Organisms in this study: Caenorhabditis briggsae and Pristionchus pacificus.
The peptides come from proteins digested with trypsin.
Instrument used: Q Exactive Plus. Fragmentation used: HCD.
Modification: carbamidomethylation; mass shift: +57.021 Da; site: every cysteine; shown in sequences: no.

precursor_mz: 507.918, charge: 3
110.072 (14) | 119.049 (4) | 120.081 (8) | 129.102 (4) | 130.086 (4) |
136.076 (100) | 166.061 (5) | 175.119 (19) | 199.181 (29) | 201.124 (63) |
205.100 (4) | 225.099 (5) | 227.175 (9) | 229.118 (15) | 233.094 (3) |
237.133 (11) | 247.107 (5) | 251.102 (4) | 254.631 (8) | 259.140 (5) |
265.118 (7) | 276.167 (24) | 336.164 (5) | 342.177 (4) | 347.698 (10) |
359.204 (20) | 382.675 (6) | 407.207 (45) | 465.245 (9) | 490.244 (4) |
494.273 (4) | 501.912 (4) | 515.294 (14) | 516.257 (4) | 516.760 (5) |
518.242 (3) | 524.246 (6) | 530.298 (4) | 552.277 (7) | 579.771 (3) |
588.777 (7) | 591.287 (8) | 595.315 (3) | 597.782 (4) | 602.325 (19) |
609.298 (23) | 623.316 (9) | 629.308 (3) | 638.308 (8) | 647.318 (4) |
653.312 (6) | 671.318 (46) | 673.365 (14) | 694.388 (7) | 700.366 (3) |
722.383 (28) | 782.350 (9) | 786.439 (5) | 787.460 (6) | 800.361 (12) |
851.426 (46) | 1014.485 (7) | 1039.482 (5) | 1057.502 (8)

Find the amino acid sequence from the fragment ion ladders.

The precursor at m/z 507.918 with charge 3+ has a neutral mass of 1520.732 Da.

y series, read from the C-terminus, beginning at water plus a proton (19.018):
y1 175.119: +156.101 = R
y2 276.167: +101.048 = T
y3 407.207: +131.040 = M
y5 671.318: +264.111 = possibly T + Y
y6 800.361: +129.043 = E
y? 1057.502: +257.141 = possibly E + K, or R + T
Intact peptide (MH+) less the final y ion: 464.24 = residues not identified by this step

Series: b; read from: N-terminus; start: a proton (1.007):
b2 229.118: +228.111 = possibly D + L/I, or E + V, or M + P
b4 465.245: +236.127 = possibly H + V
b5 552.277: +87.032 = S
b6 609.298: +57.021 = G
b7 722.383: +113.085 = L/I
b8 851.426: +129.043 = E
b9 1014.485: +163.059 = Y

Across the two ladders, b 1014.485 to the complement of y 407.207: 101.05 = T

Together the steps give [gap 228.111][gap 236.127]SGLEYTMTR, with each open stretch written as its mass. Read L as L or I.

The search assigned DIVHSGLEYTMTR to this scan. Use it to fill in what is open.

228.111: DI, 228.111 by calculation
236.127: VH, 236.127 by calculation
The whole peptide comes to 1520.729 Da, against 1520.732 measured.

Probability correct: 0.99
Assignments: 175.12 = y1+, 276.17 = y2+, 407.21 = y3+, 254.63 = y4++, 671.32 = y5+, 336.16 = y5++, 800.36 = y6+, 1057.50 = y9+, 597.78 = y10++, 647.32 = y11++, 229.12 = b2+, 465.25 = b4+, 552.28 = b5+, 609.30 = b6+, 722.38 = b7+, 851.43 = b8+, 1014.49 = b9+, 259.14 = y2-NH3+, 490.24 = y4-H2O+, 653.31 = y5-H2O+, 782.35 = y6-H2O+, 1039.48 = y9-H2O+, 588.78 = y10-H2O++, 638.31 = y11-H2O++, 591.29 = b6-H2O+, 201.12 = a2+, 694.39 = a7+, 501.91 = precursor-H2O+++, 205.10 = int TM-CO, 225.10 = int HS, 233.09 = int TM, 237.13 = int VH, 247.11 = int YT-H2O, 265.12 = int YT, 110.07 = immonium H, 136.08 = immonium Y